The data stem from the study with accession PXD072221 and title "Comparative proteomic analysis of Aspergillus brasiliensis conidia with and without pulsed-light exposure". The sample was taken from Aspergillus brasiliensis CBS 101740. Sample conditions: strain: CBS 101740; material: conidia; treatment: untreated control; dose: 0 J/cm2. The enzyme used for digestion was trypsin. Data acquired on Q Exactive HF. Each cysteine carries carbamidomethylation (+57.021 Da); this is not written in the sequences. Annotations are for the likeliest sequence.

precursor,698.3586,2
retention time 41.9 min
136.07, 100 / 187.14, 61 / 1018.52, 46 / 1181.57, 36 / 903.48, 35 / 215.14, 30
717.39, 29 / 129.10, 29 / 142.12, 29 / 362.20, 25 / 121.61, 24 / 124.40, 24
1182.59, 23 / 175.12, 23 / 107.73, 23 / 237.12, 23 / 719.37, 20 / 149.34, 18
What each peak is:
* 129.10 = y1-H2O
* 136.07 = Imm-Y
* 187.14 = a2
* 215.14 = b2
* 362.20 = y4
* 717.39 = y7
* 903.48 = y9
* 1018.52 = y10
* 1181.57 = y11
Suggested sequence: LTYDSVNQLAGSK
Confidence in the match: 0.90
PTMs: none; Monoisotopic mass: 1394.7042 Da; Precursor mass error: -1.1 ppm; Intensity explained: 65%; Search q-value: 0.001; From protein: Uncharacterized protein (ASPBRDRAFT_212095, A0A1L9U1A1); Organism: Aspergillus brasiliensis